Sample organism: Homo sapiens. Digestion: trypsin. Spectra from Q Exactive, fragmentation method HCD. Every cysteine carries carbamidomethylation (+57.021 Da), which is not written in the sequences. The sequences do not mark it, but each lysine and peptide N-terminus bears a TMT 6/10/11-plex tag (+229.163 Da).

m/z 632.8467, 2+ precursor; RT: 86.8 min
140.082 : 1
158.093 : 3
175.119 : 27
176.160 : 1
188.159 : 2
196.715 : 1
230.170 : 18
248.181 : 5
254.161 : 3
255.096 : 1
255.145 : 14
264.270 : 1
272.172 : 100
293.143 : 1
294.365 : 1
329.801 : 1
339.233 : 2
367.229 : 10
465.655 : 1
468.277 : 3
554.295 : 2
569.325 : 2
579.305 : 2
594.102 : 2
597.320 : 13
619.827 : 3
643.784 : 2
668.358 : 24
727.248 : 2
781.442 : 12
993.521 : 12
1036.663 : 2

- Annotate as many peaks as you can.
  175.119	y1 +R
272.172	y2 +P
367.229	b1 +H
468.277	b2 +T
597.320	b3 +E
668.358	b4 +A
781.442	b5 +I
993.521	b7 +PD
158.093	y1-NH3
254.161	y2-H2O
255.145	y2-NH3
579.305	b3-H2O
339.233	a1
569.325	a3
230.170	cleaved tag

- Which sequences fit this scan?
  HTEAIPDPR
P(correct): 0.99
Not ruled out: -

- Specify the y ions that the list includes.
  y1 and y2.